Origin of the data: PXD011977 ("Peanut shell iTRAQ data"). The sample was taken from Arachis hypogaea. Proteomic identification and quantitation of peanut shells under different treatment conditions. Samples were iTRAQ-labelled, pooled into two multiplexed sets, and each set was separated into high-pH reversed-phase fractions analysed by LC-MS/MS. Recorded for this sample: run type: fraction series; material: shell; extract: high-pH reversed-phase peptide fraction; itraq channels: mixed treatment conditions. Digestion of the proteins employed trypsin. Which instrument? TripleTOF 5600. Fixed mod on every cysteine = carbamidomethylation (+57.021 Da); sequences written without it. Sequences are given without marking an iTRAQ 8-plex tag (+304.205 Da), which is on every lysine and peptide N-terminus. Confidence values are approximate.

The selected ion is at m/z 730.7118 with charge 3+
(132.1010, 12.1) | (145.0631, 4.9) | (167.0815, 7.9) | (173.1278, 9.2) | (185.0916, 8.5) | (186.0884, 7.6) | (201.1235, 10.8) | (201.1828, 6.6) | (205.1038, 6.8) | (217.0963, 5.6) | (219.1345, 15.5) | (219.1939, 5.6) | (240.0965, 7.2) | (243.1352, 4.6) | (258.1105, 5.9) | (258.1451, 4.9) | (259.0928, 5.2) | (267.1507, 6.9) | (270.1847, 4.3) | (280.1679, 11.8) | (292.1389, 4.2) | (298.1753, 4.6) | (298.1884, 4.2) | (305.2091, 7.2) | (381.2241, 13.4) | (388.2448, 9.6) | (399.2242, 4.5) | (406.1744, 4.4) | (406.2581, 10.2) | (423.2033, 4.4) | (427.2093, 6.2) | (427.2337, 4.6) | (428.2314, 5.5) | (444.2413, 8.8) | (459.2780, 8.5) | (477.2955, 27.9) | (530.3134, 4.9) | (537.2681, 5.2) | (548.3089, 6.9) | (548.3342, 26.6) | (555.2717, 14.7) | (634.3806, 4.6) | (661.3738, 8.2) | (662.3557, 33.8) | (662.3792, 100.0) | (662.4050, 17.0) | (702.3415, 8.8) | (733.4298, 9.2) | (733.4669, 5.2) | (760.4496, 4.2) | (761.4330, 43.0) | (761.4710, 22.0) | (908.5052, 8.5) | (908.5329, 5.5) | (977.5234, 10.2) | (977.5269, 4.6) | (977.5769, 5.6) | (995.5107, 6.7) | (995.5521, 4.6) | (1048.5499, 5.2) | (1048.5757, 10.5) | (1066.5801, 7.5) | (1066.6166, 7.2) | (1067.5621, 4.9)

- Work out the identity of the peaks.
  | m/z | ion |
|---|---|
| 132.1010 | y1 |
| 219.1345 | y2 |
| 406.2581 | b1 |
| 477.2955 | b2 |
| 548.3342 | b3 |
| 662.3792 | b4 |
| 761.4330 | b5 |
| 908.5052 | b6 |
| 995.5521 | b7 |
| 1066.5801 | b8 |
| 201.1235 | y2-18 |
| 258.1451 | y3-18 |
| 459.2780 | b2-18 |
| 530.3134 | b3-18 |
| 977.5269 | b7-18 |
| 1048.5757 | b8-18 |
| 634.3806 | a4 |
| 167.0815 | internal PS-18 |
| 185.0916 | internal PS |
| 186.0884 | internal AN |
| 243.1352 | internal LE |
| 298.1753 | internal PSL |
| 423.2033 | internal QFF |
| 555.2717 | internal PSLEQ |
| 702.3415 | internal PSLEQF |
| 305.2091 | cleaved tag |

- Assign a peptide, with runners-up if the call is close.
  TAANVFSAPSLEQFFGSI
Assignment confidence: 99%

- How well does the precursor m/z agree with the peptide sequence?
  Theory gives m/z 730.7177; the error is then -8.0 ppm.

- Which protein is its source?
  Peroxisome biogenesis protein 22 (Ahy_A08g039645, A0A445BWW0), residues 291 to 308 (not unique: other genes encoding it, 1).

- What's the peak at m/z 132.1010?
  You are looking at y1 at m/z 132.1010, which corresponds to the last residue (I), charge 1+.